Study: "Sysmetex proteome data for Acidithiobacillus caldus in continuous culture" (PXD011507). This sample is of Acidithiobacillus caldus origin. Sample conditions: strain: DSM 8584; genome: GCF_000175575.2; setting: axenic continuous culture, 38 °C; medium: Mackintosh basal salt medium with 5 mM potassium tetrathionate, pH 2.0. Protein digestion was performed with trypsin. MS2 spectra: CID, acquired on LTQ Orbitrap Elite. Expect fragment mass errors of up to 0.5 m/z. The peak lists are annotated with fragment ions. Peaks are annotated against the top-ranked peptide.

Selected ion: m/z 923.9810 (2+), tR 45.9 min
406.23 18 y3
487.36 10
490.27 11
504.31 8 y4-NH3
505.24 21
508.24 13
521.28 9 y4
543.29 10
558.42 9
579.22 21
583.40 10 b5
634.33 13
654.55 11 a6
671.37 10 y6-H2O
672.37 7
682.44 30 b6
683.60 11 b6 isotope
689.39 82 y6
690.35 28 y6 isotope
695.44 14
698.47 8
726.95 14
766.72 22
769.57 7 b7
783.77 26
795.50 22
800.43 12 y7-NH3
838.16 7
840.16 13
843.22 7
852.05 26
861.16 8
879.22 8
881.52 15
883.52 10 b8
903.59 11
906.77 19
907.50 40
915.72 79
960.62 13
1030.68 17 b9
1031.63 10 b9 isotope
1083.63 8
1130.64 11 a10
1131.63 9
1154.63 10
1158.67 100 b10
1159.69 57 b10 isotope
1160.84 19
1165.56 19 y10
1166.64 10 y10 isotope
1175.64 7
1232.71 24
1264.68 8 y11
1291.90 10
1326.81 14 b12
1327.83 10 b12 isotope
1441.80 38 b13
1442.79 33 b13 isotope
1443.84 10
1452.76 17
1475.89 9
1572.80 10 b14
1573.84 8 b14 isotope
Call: IREIAVSNFQPADMQK (very high)
Modified residues: none | Elemental formula: C80H131N23O25S | Monoisotopic mass: 1845.9407 Da | Precursor error: +3.6 ppm | Bonds covered: 9 of 15 | Observed mass: 1845.947 Da | Order not fixed by the main ion series: I1-A5, P11-A12, Q15-K16